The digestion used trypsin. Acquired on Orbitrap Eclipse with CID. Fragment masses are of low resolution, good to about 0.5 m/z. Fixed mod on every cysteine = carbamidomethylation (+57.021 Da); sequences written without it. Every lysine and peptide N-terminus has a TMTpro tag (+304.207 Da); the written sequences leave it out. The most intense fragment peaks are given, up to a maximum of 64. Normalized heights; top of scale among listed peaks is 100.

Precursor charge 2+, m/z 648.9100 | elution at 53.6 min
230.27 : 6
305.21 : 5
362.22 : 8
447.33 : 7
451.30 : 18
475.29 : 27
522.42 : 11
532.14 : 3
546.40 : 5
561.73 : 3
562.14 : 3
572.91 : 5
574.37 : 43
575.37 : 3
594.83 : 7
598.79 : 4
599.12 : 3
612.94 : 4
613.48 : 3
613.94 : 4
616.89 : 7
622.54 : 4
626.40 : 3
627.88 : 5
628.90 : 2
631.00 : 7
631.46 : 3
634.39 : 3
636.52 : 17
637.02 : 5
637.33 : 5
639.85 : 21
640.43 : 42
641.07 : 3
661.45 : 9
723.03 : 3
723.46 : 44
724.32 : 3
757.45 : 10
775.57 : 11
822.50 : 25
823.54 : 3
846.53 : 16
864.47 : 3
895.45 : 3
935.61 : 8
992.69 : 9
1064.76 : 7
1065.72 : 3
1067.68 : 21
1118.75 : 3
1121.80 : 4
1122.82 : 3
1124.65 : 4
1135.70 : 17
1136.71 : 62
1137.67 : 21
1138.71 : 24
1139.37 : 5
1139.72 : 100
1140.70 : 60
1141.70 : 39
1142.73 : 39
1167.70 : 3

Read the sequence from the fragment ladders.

The precursor, m/z 648.9100 with charge state 2+, has neutral mass 1295.805 Da.

y series, C-terminal residue first, counted from water plus a proton (19.018):
y1 451.30: +432.28 = K(+304.21)
y2 522.42: +71.12 = A
y3 636.52: +114.10 = N
y4 723.46: +86.94 = S
y5 822.50: +99.04 = V
y6 935.61: +113.11 = L/I
From: last y ion; to: whole peptide (MH+); difference: 361.20 = G with the terminal +304.21

b ions read from the N-terminal end; the starting point is a proton (1.007):
b1 362.22: +361.21 = G with the terminal +304.21
b2 475.29: +113.07 = L/I
b3 574.37: +99.08 = V
b4 661.45: +87.08 = S
b5 775.57: +114.12 = N
b6 846.53: +70.96 = A
Step from the last b ion to MH+ less water: 432.27 = K(+304.21)

The matching peptide is GLVSNAK; 1295.806 Da is its calculated mass. Telling L from I takes more than these masses.

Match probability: 0.99
Peaks accounted for: b(1) at 362.22, a(2) at 447.33, y(1) at 451.30, b(2) at 475.29, y(2) at 522.42, a(3) at 546.40, b(3) at 574.37, b(3) iso1 at 575.37, y(3) at 636.52, precursor-H2O²⁺ at 639.85, b(4) at 661.45, y(4) at 723.46, y(4) iso1 at 724.32, b(5)-H2O at 757.45, b(5) at 775.57, y(5) at 822.50, y(5) iso1 at 823.54, b(6) at 846.53, y(6) at 935.61